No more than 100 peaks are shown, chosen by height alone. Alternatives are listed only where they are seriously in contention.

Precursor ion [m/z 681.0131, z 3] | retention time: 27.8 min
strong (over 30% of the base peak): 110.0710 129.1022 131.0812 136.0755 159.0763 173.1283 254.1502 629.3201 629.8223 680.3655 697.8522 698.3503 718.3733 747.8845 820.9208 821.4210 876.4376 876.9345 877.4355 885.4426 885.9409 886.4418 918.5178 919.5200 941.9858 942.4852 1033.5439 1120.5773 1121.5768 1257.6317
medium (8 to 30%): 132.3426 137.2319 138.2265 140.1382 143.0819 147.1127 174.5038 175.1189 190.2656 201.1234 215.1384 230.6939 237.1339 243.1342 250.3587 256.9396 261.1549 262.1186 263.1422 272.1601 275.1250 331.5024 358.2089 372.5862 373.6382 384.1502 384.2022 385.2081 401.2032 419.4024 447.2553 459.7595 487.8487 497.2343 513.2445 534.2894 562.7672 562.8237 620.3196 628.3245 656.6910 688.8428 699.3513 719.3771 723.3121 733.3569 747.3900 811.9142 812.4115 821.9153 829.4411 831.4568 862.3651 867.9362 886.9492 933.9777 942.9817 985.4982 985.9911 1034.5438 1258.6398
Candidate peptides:
1. ASLEFVHHSN[Deamidated]GALYRPNK (leaning, 65%)
2. ASIEFVHHSN[Deamidated]GALYRPNK (doubtful, 35%)
Annotation (best match): 147.1127 is y1, 261.1549 is y2, 131.0812 is y2++, 358.2089 is y3, 918.5178 is y8, 459.7595 is y8++, 1033.5439 is y9, 1120.5773 is y10, 1257.6317 is y11, 629.3201 is y11++, 697.8522 is y12++, 747.3900 is y13++, 820.9208 is y14++, 885.4426 is y15++, 941.9858 is y16++, 628.3245 is y16+++, 985.4982 is y17++, 159.0763 is b2, 272.1601 is b3, 401.2032 is b4, 129.1022 is y1-H2O, 620.3196 is y11-H2O++, 688.8428 is y12-H2O++, 811.9142 is y14-H2O++, 812.4115 is y14-NH3++, 876.4376 is y15-H2O++, 876.9345 is y15-NH3++, 254.1502 is b3-H2O, 173.1283 is int(SL-CO), 201.1234 is int(SL), 215.1384 is int(LE-CO), 237.1339 is int(VH), 243.1342 is int(LE), 275.1250 is int(HH), 384.2022 is int(FVH), 513.2445 is int(EFVH), 110.0710 is imm. H, 136.0755 is imm. Y, 385.2081 is int(FVH) 13C, 629.8223 is y11++ 13C, 698.3503 is y12++ 13C, 821.4210 is y14++ 13C, 821.9153 is y14++ 13C2, 877.4355 is y15-NH3++ 13C, 885.9409 is y15++ 13C, 886.4418 is y15++ 13C2, 886.9492 is y15++ 13C3, 919.5200 is y8 13C, 942.4852 is y16++ 13C, 942.9817 is y16++ 13C2, 985.9911 is y17++ 13C, 1034.5438 is y9 13C, 1121.5768 is y10 13C, 1258.6398 is y11 13C

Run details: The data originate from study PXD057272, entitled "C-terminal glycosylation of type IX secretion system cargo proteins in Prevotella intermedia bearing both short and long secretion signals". The sample originates from Prevotella intermedia ATCC 25611 = DSM 20706. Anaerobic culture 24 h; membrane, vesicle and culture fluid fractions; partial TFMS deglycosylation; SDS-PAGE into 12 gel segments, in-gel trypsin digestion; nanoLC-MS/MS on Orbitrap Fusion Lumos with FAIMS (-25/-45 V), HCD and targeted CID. Conditions of this sample: strain: ATCC 25611; medium: brain-heart infusion and tryptic soy broth with hemin, vitamin K and cysteine; time: 24 h growth. The protease here was trypsin. Tandem mass spectra were obtained on Orbitrap Fusion Lumos.